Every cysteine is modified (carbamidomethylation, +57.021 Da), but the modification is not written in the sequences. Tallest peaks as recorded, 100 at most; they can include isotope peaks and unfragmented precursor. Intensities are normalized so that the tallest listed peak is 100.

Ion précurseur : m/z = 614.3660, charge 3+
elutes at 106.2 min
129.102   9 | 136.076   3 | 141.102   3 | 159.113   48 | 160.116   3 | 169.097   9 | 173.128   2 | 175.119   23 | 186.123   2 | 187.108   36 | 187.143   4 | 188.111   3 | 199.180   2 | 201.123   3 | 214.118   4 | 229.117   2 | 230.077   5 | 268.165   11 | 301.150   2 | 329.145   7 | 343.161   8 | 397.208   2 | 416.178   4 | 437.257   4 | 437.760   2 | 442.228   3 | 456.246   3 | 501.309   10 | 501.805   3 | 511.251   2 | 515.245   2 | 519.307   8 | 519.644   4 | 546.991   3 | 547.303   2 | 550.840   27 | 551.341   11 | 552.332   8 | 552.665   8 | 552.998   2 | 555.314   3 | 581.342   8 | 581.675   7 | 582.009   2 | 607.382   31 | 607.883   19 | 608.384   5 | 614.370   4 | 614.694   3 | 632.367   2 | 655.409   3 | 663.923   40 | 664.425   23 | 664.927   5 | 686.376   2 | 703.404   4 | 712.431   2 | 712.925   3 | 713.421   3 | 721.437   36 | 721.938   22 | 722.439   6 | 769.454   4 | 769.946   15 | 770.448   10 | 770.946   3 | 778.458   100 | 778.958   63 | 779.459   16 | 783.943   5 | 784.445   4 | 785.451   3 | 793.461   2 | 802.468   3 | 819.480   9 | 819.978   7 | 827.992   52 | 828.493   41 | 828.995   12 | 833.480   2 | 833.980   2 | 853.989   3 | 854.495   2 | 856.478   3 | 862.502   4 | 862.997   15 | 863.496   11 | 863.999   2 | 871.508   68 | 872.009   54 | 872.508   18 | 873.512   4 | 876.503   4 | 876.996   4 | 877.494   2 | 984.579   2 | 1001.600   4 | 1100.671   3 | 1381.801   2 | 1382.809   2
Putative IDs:
- VSVNDLIVKAVAMAVRR 99%
Modified residues: none
Formula: C80H145N25O22S
Calculated mass: 1840.0717 Da
Order not shown by the fragments: M13-R16
Peaks accounted for: y14++ at 778.458, y16++ at 871.508, y14++ M+1 at 778.958, y16++ M+1 at 872.009, y15++ at 827.992, a2 at 159.113, y15++ M+1 at 828.493, y12++ at 663.923, y13++ at 721.437, b2 at 187.108, y11++ at 607.382, y10++ at 550.840, y12++ M+1 at 664.425, y1 at 175.119, y13++ M+1 at 721.938, y11++ M+1 at 607.883, y16++ M+2 at 872.508, y14++ M+2 at 779.459, y16-NH3++ at 862.997, y14-NH3++ at 769.946, y15++ M+2 at 828.995, y10++ M+1 at 551.341, b3-H2O at 268.165, y16-NH3++ M+1 at 863.496, y9++ at 501.309, y14-NH3++ M+1 at 770.448, y15-NH3++ at 819.480, b2-H2O at 169.097, y15+++ at 552.332, y16+++ at 581.342, y14+++ at 519.307, internal NDL at 343.161, y15+++ M+1 at 552.665, internal VND at 329.145, y16+++ M+1 at 581.675, y15-NH3++ M+1 at 819.978, y13++ M+2 at 722.439, y12++ M+2 at 664.927, internal ND at 230.077, y11++ M+2 at 608.384, y8++ at 437.257, internal SVND at 416.178, y14-H2O++ at 769.454, y14+++ M+1 at 519.644, y16-H2O++ at 862.502, y9 at 1001.600, internal VN at 214.118, y6 at 703.404, y8-NH3 at 856.478, internal VNDL at 442.228, y13-NH3++ at 712.925, internal NDLI at 456.246, internal DL-CO at 201.123, b2 M+1 at 188.111, y7 at 802.468, y10 at 1100.671, a2 M+1 at 160.116, y12-NH3++ at 655.409, y14-NH3++ M+2 at 770.946, y13-NH3++ M+1 at 713.421, y16-NH3++ M+2 at 863.999, y9-NH3 at 984.579, y15+++ M+2 at 552.998, internal SVN at 301.150, y5 at 632.367, internal DL at 229.117, y8++ M+1 at 437.760, b5 at 515.245, internal VN-CO at 186.123, y16+++ M+2 at 582.009, y13-H2O++ at 712.431, y6-NH3 at 686.376

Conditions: The sample under study is from Myxococcus xanthus DK 1622. Sample conditions: strain: DK1622 derivative. The protease used was trypsin. The mass spectrometer was Q Exactive.